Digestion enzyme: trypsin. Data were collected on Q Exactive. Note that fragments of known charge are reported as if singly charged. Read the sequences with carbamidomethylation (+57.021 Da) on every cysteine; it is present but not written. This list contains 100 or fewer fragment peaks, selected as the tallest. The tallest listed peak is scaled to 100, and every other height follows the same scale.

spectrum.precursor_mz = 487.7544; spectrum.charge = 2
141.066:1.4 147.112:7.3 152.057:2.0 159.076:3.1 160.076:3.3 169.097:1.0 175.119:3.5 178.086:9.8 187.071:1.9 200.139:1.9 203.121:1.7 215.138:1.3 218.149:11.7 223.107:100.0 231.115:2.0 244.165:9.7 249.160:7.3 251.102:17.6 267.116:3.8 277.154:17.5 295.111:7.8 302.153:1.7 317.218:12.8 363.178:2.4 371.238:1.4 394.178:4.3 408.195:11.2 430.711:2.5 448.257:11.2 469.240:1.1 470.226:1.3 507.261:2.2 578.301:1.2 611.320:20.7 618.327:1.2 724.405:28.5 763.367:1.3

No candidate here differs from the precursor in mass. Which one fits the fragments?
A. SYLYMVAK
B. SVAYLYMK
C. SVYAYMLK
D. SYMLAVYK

Choose A, SYLYMVAK. Matching b and y ions: 7 for A, 1 for B, 1 for C and 3 for D.

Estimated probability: 0.99
Peak labels: 147.112 = y1, 200.139 = y2-H2O, 203.121 = int(MV-CO), 218.149 = y2, 223.107 = a2, 231.115 = int(MV), 249.160 = int(YL-CO), 251.102 = b2, 267.116 = int(YM-CO), 277.154 = int(YL), 295.111 = int(YM), 302.153 = int(MVA), 317.218 = y3, 394.178 = int(YMV), 408.195 = int(LYM), 448.257 = y4, 507.261 = int(LYMV), 611.320 = y5, 724.405 = y6